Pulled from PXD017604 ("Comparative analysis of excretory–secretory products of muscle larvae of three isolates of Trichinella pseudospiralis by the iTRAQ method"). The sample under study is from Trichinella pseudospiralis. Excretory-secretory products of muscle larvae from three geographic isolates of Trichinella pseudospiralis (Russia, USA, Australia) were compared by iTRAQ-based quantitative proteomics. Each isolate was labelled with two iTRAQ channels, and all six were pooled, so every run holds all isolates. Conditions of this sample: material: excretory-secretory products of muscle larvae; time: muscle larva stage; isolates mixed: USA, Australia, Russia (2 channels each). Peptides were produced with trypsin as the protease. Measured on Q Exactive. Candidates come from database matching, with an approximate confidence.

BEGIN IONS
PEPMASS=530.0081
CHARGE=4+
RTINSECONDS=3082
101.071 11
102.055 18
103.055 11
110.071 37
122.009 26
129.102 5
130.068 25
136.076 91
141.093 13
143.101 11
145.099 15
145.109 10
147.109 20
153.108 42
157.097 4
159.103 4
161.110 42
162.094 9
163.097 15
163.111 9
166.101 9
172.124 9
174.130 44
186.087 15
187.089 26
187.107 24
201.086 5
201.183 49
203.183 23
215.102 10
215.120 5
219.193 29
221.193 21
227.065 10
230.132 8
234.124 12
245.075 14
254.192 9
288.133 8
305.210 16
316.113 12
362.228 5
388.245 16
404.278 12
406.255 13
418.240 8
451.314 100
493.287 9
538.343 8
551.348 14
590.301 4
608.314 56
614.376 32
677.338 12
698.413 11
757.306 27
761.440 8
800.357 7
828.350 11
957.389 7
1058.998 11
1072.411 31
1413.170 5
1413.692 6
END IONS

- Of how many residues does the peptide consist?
  It contains 13 residues.

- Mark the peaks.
  y1 +K[iTRAQ8plex]	451.31
y2 +Y	614.38
y3 +F	761.44
b1 +[iTRAQ8plex]-T	406.26
b2 +S	493.29
b3 +D	608.31
b4 +C[Methylthio]	757.31
b5 +A	828.35
b6 +E	957.39
b7 +D	1072.41
b3-H2O	590.30
p²⁺	1059.00
internal AED	316.11
Imm-E	102.06
Imm-Y	136.08
tag ion	305.21

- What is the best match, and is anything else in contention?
  1. [iTRAQ8plex]-TSDC[Methylthio]AEDVANFYK[iTRAQ8plex]	confident, 99%

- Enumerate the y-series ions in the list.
  y1, y2 and y3.

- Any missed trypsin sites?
  Count: 0.